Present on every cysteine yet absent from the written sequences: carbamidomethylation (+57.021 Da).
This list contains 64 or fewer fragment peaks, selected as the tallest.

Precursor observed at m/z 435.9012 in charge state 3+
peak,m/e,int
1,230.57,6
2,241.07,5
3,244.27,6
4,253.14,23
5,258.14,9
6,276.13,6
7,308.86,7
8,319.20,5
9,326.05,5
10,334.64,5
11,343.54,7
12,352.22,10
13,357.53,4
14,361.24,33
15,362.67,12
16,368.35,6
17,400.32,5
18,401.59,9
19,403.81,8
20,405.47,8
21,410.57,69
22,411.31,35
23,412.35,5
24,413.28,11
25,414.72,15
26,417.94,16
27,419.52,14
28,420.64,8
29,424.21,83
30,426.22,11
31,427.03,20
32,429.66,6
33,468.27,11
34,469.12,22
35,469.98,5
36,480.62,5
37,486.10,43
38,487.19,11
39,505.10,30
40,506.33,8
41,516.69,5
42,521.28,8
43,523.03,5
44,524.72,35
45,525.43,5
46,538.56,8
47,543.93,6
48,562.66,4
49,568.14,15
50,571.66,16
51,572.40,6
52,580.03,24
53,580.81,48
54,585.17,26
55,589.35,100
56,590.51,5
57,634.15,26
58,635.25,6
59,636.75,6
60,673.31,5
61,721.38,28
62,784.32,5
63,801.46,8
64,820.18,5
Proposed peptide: KELDVSETKEK (very high)
Mods: none; Theoretical neutral mass: 1304.6824 Da; Matched intensity: 53%; Cleavages seen: 8 of 10; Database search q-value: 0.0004; Protein match: Putative N6-adenine-specific DNA methylase (C8U37_10954, A0A2T5IKE1); Species: Trichococcus patagoniensis
Ions assigned: y4^2+ (253.14), b2 or y2-18 (258.14), y2 (276.13), y6-18^2+ (352.22), y6^2+ (361.24), b7^2+ or y7-18^2+ (401.59), y7^2+ (410.57), y8^2+ (468.27), b4-17 (469.12), b4-17 M+1 (469.98), b4 (486.10), b4 M+1 (487.19), y4 (505.10), y9^2+ (524.72), b10^2+ or y10-18^2+ (580.03), b5 (585.17), y10^2+ (589.35), y5 (634.15), y5 M+1 (635.25), y6 (721.38), b7 (801.46), y7 (820.18)

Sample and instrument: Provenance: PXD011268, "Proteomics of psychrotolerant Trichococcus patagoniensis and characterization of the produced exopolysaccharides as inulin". Sample organism: Trichococcus patagoniensis. The study examines cold adaptation in the psychrotolerant bacterium Trichococcus patagoniensis, which grows best at 30 °C but can grow below 0 °C and produces exopolysaccharide in the cold. Proteomes of cells grown at 0 °C and 30 °C were compared in quadruplicate cultures. Each sample was split into 4 gel slices, and the exopolysaccharide was characterised. Conditions of this sample: strain: DSM 18806T; material: cells; treatment: growth at 30 °C; extract: French press lysate, in-gel tryptic digest; fraction: gel slice b. The digestion used trypsin. MS instrument: LTQ Orbitrap | fragmentation: CID. MS2 resolution: low (0.5 m/z tolerance).